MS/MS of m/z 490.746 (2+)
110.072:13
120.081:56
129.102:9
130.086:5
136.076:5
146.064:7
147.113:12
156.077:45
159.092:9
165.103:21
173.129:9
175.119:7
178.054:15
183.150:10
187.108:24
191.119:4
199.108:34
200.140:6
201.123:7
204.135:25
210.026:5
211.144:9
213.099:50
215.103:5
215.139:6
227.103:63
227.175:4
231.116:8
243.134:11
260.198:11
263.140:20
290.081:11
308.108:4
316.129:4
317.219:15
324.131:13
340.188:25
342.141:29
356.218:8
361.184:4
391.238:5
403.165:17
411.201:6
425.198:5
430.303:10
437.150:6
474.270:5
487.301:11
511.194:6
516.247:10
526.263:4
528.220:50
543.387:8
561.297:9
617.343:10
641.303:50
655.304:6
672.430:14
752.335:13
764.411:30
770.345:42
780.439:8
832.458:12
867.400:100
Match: IPEIWEGH (0.99)
Mods: none
Molecular formula: C46H65N11O13
Share of listed intensity explained: 55%
Protein: GTP-binding protein 4 (Gtpbp4, Q99ME9)
Protein positions: 429-436
Organism: Mus musculus
Assignments: 110.072 (immonium H); 156.077 (y1); 159.092 (immonium W); 183.150 (a2); 199.108 (PE-CO internal); 211.144 (b2); 213.099 (y2); 215.139 (EI-CO internal); 227.103 (PE internal); 243.134 (EI internal); 316.129 (WE internal); 324.131 (y3-H2O); 340.188 (b3); 342.141 (y3); 425.198 (y7-H2O^2+); 526.263 (PEIW internal); 528.220 (y4); 641.303 (y5); 752.335 (y6-H2O); 770.345 (y6); 867.400 (y7)

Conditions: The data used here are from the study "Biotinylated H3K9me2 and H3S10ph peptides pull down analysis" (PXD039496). The sample derives from Mus musculus. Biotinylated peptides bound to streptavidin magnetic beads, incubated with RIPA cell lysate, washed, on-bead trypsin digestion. Recorded for this sample: strain: EGFP-SSC cell line; material: spermatogonial stem cell lysate; treatment: H3K9me2 peptide bait; time: 48 h differentiation co-culture; extract: biotin-streptavidin peptide pull-down, on-bead digest. The proteins had been digested by trypsin. The peptides were measured on Orbitrap Fusion Lumos. Where isotope peaks gave a fragment's charge, it was converted to its singly charged m/z.